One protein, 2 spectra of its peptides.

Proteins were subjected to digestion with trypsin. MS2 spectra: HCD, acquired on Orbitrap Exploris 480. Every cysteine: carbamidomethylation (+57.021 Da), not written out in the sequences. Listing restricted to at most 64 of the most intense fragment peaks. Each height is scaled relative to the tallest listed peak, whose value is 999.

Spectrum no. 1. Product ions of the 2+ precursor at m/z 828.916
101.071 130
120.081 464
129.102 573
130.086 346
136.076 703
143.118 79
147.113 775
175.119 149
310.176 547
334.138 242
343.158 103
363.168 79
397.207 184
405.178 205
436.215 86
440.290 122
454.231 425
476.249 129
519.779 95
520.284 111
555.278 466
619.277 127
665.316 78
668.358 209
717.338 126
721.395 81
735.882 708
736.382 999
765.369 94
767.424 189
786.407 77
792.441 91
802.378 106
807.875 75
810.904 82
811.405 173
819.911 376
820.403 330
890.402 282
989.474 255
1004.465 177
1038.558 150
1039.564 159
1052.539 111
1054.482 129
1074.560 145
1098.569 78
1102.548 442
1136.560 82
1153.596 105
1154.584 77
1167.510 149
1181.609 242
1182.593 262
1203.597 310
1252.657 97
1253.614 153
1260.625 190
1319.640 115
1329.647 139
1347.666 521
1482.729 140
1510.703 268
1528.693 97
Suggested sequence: ADFAVDRDVLTGSYK
Confidence: 0.99
Interpreted peaks:
y1: 147.11
y2: 310.18
y3: 397.21
y4: 454.23
y5: 555.28
y6: 668.36
y7: 767.42
y9: 1038.56
y9(2+): 519.78
y10: 1153.60
y11: 1252.66
y13(2+): 735.88
b3: 334.14
b4: 405.18
b6: 619.28
b8: 890.40
b9: 989.47
b10: 1102.55
b11: 1203.60
b12: 1260.63
b13: 1347.67
b14: 1510.70
y1-18: 129.10
y1-17: 130.09
y4-18: 436.22
y10-17: 1136.56
b13-18: 1329.65
b13-18(2+): 665.32
a10: 1074.56
a14: 1482.73
prec-18(2+): 819.91
prec-17(2+): 820.40
imm. F: 120.08
imm. Y: 136.08
y9(2+)+i: 520.28
y13(2+)+i: 736.38
y9+i: 1039.56

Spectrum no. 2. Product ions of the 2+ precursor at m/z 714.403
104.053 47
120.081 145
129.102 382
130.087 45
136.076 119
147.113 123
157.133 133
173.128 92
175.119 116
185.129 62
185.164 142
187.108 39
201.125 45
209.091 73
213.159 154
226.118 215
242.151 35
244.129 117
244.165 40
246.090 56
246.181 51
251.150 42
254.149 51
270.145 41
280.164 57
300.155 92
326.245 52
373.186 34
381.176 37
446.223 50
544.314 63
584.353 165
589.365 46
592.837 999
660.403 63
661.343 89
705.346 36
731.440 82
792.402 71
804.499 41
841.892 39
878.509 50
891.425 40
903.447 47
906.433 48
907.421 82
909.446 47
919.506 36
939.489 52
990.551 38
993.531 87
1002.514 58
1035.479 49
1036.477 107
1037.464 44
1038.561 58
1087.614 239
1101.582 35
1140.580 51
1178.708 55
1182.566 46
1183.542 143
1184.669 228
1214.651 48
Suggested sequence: DKPPADLINAFVK
Confidence: 0.90
Interpreted peaks:
y1: 147.11
y2: 246.18
y7: 804.50
y10: 1087.61
y10(2+): 544.31
y11: 1184.67
y11(2+): 592.84
b2: 244.13
y1-18: 129.10
y1-17: 130.09
b2-18: 226.12
int. ADL: 300.16
int. PPAD: 381.18
imm. F: 120.08

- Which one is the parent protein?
  Nucleotidyltransferase (RL2183, Q1MH91, Rhizobium johnstonii).

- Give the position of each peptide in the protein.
  ADFAVDRDVLTGSYK (38-52), DKPPADLINAFVK (79-91).

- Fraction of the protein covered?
  That is 28 of 293 residues, so 10%.